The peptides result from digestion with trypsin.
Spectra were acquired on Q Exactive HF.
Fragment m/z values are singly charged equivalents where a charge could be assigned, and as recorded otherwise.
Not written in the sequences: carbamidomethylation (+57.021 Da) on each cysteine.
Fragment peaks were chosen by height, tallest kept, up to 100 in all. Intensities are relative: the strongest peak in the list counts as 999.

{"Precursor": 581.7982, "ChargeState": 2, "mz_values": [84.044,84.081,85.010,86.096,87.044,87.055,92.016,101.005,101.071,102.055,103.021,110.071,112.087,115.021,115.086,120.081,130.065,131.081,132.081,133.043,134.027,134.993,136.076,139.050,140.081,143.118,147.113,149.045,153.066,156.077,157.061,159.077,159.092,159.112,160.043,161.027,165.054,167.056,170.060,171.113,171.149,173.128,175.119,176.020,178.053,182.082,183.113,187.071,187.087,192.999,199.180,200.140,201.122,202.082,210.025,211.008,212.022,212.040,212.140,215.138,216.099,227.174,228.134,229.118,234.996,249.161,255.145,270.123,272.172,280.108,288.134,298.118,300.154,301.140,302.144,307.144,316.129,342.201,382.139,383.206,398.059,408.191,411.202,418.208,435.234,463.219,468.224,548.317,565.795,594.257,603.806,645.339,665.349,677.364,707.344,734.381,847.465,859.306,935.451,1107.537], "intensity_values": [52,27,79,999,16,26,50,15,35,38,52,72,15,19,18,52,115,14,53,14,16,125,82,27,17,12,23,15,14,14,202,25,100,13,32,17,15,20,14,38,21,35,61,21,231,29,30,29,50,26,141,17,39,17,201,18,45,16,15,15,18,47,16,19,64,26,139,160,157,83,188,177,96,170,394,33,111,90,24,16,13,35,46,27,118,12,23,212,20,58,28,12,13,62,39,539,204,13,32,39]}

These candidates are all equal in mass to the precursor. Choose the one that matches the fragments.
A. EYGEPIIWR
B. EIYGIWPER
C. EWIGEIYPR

EWIGEIYPR, option C.

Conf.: 99%
Assigned peaks:
175.119,y1
272.172,y2
435.234,y3
548.317,y4
677.364,y5
734.381,y6
847.465,y7
316.129,b2
255.145,y2-17
418.208,y3-17
298.118,b2-18
411.202,b3-18
468.224,b4-18
102.055,a1
288.134,a2
143.118,internal-IG-28
159.077,internal-GE-28
171.113,internal-IG
187.071,internal-GE
300.154,internal-IGE
463.219,internal-GEIY
84.044,E-18 immonium
86.096,L/I immonium
112.087,R-17 immonium
136.076,Y immonium
159.092,W immonium